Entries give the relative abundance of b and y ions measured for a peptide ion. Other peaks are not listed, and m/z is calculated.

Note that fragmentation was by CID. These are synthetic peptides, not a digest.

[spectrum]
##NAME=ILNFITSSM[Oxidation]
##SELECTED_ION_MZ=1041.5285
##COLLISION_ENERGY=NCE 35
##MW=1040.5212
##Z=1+
质荷比	相对强度	归属
340.117	0.040	y3
341.218	0.071	b3
441.165	0.730	y4
488.287	0.370	b4
554.249	0.330	y5
601.371	0.356	b5
701.317	0.261	y6
702.419	0.307	b6
789.451	0.155	b7
815.360	0.307	y7
876.483	1.000	b8
928.444	0.039	y8

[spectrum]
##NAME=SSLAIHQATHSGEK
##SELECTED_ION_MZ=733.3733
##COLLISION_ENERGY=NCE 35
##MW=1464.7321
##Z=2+
质荷比	相对强度	归属
276.155	0.021	y2
288.155	0.079	b3
333.177	0.066	y3
359.193	0.222	b4
365.180	0.003	y7++
369.201	0.004	b7++
420.209	0.209	y4
429.209	0.023	y8++
455.243	0.009	b9++
472.277	0.063	b5
497.739	0.198	y9++
523.773	0.013	b10++
554.281	0.136	y10++
557.268	0.135	y5
567.289	0.076	b11++
589.799	0.259	y11++
595.799	0.027	b12++
609.336	0.241	b6
646.341	0.159	y12++
658.315	0.204	y6
660.321	0.495	b13++
689.857	0.034	y13++
729.353	0.003	y7
737.394	0.035	b7
808.431	0.114	b8
857.411	0.327	y8
909.479	0.107	b9
994.470	1.000	y9
1046.538	0.118	b10
1107.554	0.213	y10
1133.570	0.087	b11
1178.591	0.054	y11
1190.591	0.030	b12
1291.675	0.005	y12
1319.634	0.089	b13

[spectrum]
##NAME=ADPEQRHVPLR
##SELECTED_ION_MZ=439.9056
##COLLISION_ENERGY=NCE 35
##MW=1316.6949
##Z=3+
质荷比	相对强度	归属
175.119	0.009	y1
187.071	0.063	b2
193.132	0.006	y3++
242.666	0.005	y4++
284.124	0.001	b3
288.203	0.001	y2
311.195	0.009	y5++
349.167	0.003	b6++
385.256	0.180	y3
389.246	0.005	y6++
413.167	0.013	b4
417.696	0.049	b7++
453.275	0.157	y7++
467.230	0.190	b8++
484.324	0.023	y4
515.757	0.001	b9++
517.796	0.032	y8++
541.225	0.003	b5
566.323	1.000	y9++
572.299	0.005	b10++
621.383	0.007	y5
623.836	0.025	y10++
697.326	0.002	b6
834.385	0.009	b7
933.454	0.001	b8

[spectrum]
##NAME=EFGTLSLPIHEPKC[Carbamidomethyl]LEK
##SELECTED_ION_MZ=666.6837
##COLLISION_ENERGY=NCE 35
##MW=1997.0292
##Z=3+
质荷比	相对强度	归属
195.123	0.001	y3++
275.139	0.003	y4++
276.155	0.007	y2
277.118	0.014	b2
334.140	0.008	b3
339.186	0.003	y5++
387.713	0.020	y6++
389.239	0.048	y3
435.187	0.013	b4
452.234	0.015	y7++
520.763	0.031	y8++
548.271	0.018	b5
548.295	0.018	b10++
549.270	0.020	y4
577.305	0.022	y9++
625.832	0.302	y10++
635.304	0.045	b6
677.365	0.008	y5
682.374	0.215	y11++
725.390	0.009	b13++
725.890	1.000	y12++
748.388	0.011	b7
774.418	0.030	y6
782.432	0.588	y13++
805.406	0.014	b14++
832.956	0.075	y14++
845.440	0.012	b8
861.466	0.262	y15++
861.948	0.262	b15++
903.460	0.012	y7
926.469	0.048	b16++
935.001	0.011	y16++
958.524	0.003	b9
1040.519	0.007	y8
1095.583	0.001	b10
1153.603	0.001	y9
1250.656	0.002	y10

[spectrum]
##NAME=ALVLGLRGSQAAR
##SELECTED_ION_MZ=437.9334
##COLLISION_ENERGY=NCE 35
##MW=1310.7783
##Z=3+
质荷比	相对强度	归属
159.100	0.002	y3++
175.119	0.002	y1
185.128	0.119	b2
223.130	0.001	y4++
246.156	0.002	y2
266.646	0.001	y5++
284.197	0.120	b3
295.156	0.002	y6++
317.193	0.010	y3
362.247	0.031	b7++
373.207	0.022	y7++
390.758	0.002	b8++
397.281	0.094	b4
429.749	0.055	y8++
445.252	0.010	y4
454.302	0.012	b5
458.260	0.559	y9++
498.303	0.009	b10++
532.284	0.010	y5
564.336	1.000	y11++
567.386	0.007	b6
569.341	0.002	b12++
589.305	0.018	y6
620.878	0.008	y12++
723.488	0.001	b7
745.406	0.001	y7
780.509	0.001	b8
867.541	0.001	b9